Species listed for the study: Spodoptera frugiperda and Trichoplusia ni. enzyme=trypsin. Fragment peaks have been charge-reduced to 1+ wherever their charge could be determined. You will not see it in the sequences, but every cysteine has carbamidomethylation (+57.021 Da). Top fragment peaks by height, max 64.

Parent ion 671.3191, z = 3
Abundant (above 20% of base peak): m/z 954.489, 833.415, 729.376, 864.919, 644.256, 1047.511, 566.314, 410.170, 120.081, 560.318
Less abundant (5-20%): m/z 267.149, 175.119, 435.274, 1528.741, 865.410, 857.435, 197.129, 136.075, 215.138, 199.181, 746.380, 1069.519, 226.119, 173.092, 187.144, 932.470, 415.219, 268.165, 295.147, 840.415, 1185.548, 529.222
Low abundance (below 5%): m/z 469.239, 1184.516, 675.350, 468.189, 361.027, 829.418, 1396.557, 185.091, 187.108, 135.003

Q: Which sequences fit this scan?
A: ITAEPSTQDDPQYMFLR [0.99]

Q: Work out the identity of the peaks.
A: 120.081 imm. F | 136.075 imm. Y | 173.092 TA internal | 175.119 y1 | 185.091 PS internal | 187.144 a2 | 197.129 b2-H2O | 215.138 b2 | 226.119 PQ internal | 268.165 b3-H2O | 415.219 b4 | 435.274 y3 | 469.239 y7-NH3 2+ | 529.222 PSTQD internal | 566.314 y4 | 644.256 PSTQDD internal | 729.376 y5 | 840.415 y6-NH3 | 857.435 y6 | 954.489 y7 | 1069.519 y8